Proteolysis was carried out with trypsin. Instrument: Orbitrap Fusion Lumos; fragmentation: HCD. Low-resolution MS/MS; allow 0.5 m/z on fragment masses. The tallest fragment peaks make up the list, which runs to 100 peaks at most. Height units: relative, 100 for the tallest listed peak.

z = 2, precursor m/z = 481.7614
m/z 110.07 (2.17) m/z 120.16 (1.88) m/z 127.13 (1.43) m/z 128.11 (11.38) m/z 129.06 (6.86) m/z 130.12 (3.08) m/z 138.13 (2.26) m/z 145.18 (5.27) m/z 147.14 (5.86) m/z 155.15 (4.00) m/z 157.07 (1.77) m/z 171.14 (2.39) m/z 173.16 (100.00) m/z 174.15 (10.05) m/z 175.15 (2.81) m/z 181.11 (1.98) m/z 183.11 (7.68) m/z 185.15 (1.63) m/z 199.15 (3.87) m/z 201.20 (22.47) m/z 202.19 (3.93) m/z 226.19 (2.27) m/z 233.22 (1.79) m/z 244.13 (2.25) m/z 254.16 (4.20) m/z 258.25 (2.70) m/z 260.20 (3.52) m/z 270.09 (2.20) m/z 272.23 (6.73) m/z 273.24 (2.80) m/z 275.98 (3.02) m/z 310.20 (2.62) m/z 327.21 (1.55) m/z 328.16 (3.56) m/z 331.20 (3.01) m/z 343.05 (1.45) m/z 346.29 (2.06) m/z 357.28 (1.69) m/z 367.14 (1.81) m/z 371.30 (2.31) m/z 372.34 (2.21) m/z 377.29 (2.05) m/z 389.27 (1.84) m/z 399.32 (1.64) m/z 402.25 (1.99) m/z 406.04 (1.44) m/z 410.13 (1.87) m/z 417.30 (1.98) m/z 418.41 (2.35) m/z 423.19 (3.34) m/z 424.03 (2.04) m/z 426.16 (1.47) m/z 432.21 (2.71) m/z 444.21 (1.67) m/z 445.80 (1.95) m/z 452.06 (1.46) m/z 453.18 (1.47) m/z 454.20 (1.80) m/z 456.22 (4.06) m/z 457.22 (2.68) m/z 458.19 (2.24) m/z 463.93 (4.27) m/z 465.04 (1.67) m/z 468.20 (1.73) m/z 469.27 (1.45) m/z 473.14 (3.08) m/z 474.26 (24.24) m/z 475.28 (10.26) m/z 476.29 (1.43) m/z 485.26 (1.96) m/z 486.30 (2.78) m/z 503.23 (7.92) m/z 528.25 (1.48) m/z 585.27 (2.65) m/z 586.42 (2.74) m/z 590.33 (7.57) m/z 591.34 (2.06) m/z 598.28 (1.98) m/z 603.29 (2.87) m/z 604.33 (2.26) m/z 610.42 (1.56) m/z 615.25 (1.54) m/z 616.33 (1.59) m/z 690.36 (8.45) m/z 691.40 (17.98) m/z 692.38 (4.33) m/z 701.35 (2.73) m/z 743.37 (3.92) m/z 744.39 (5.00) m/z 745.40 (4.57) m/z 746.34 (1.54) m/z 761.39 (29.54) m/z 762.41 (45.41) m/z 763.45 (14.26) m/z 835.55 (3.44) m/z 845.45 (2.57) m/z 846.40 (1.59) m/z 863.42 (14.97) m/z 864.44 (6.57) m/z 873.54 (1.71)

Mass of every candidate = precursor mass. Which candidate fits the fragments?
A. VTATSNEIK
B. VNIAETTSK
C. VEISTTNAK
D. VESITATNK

Candidate A.

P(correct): 99%
Peak identities: 147.14 (y1), 260.20 (y2), 503.23 (y4), 590.33 (y5), 691.40 (y6), 762.41 (y7), 863.42 (y8), 201.20 (b2), 272.23 (b3), 371.30 (y3-H2O), 486.30 (y4-NH3), 744.39 (y7-H2O), 845.45 (y8-H2O), 183.11 (b2-H2O), 254.16 (b3-H2O), 173.16 (a2), 244.13 (a3), 591.34 (y5 M+1), 692.38 (y6 M+1), 763.45 (y7 M+1), 864.44 (y8 M+1)